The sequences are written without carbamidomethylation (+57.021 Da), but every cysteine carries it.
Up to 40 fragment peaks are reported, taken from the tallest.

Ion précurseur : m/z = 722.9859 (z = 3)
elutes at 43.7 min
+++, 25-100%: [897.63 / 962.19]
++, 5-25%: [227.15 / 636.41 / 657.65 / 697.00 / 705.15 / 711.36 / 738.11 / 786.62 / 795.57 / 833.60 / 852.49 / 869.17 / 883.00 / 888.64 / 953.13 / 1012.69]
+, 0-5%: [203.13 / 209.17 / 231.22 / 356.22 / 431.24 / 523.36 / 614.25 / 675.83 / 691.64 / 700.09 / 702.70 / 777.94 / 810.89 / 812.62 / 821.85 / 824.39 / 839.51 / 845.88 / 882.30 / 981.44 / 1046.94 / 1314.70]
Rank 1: (ac)-TTEGFDCSSCKESLYGRK
Confidence: near certain, 99%
Elemental formula: C89H139N25O34S2; Theoretical neutral mass: 2165.9358 Da; Precursor mass error: +0.0 ppm; Intensity explained: 69%; Bonds covered: 11 of 17; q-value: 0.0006; Order taken from the database: S9-K11, E12-S13, Y15-K18
Assignments:
227.15  b2-H2O
356.22  b3-H2O
431.24  b4
523.36  y4
614.25  y10^2+
636.41  y5
738.11  y12^2+
795.57  y13^2+
852.49  y7
869.17  y14^2+
888.64  y15-H2O^2+
897.63  y15^2+
953.13  y16-H2O^2+
962.19  y16^2+
1012.69  y17^2+
1314.70  y11

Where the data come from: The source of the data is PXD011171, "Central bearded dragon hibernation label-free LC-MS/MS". The biological material was derived from Pogona vitticeps. The peptides result from digestion with trypsin. MS instrument: Orbitrap Fusion Lumos. Low-resolution MS/MS; allow 0.5 m/z on fragment masses.